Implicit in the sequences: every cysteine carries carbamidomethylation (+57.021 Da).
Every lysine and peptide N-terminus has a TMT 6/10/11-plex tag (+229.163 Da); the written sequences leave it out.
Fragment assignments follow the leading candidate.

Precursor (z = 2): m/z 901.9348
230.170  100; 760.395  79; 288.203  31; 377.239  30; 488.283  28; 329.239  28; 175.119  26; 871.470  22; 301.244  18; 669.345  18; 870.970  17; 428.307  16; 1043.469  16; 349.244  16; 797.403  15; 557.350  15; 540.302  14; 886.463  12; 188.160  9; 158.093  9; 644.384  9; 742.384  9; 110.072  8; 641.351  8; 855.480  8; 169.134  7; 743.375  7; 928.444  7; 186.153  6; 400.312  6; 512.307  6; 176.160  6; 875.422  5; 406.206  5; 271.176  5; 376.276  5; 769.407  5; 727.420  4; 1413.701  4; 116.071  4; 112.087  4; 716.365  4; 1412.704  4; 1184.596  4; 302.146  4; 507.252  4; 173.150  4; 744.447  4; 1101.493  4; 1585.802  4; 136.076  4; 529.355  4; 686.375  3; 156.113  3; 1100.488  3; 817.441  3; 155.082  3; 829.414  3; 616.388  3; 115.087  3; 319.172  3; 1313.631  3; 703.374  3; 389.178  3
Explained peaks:
  230.170 whole tag
  760.395 y8
  377.239 b1
  175.119 y1
  669.345 b3
  1043.469 b6
  349.244 a1
  797.403 b4
  540.302 b2
  158.093 y1-NH3
  742.384 y8-H2O
  641.351 a3
  743.375 y8-NH3
  928.444 b5
  512.307 a2
  875.422 y9
  406.206 y4
  769.407 a4
  112.087 Imm-R-NH3
  302.146 y3-NH3
  507.252 y5
  1101.493 b7 iso1
  136.076 Imm-Y
  1100.488 b7
  155.082 int. GP
  319.172 y3
  703.374 y7
  389.178 y4-NH3
Possible peptides:
- FYEQMN(deam)GPVTSGSR (0.99)
Modifications: deamidation on N6
Molecular formula: C75[13C]4H120N19[15N]O26S
Precursor error: +2.4 ppm
Share of listed intensity explained: 56%
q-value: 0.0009
From protein: Elongation factor 1-delta (Eef1d, P57776)
Stretches of unproven order: P8-V9, G12-S13

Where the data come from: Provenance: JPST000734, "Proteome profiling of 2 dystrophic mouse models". Organism of origin: Mus musculus. Sample conditions: strain: C57BL/6 background; material: tibialis anterior muscle; health: mixed: healthy and Duchenne muscular dystrophy models; time: 80 weeks of age; multiplexed genotypes: wild type, mdx, mdx52 (3 mice each); fraction: IEF fraction 24. For digestion, trypsin was used. Acquisition: HCD on Q Exactive.